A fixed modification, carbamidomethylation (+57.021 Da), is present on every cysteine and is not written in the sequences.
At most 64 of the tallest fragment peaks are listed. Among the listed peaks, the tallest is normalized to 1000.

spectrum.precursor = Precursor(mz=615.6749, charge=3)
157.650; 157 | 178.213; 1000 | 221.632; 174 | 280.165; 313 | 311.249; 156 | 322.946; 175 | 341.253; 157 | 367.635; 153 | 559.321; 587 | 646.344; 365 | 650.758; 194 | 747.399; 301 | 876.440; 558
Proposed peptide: KVLDGK(gg)TIETSPSLSR - 65%; K(gg)VLDGKTIETSPSLSR - 25%
Measured neutral mass: 1844.003 Da
Matched peaks for the first candidate: y5^2+ = 280.17, b3 = 341.25, y5 = 559.32, y6 = 646.34, y7 = 747.40, y8 = 876.44

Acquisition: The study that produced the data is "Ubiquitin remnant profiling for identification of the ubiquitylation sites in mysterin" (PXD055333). Sample organism: Homo sapiens. Enzymatic digestion was performed using trypsin. Instrument = Orbitrap Fusion Lumos; fragmentation = HCD.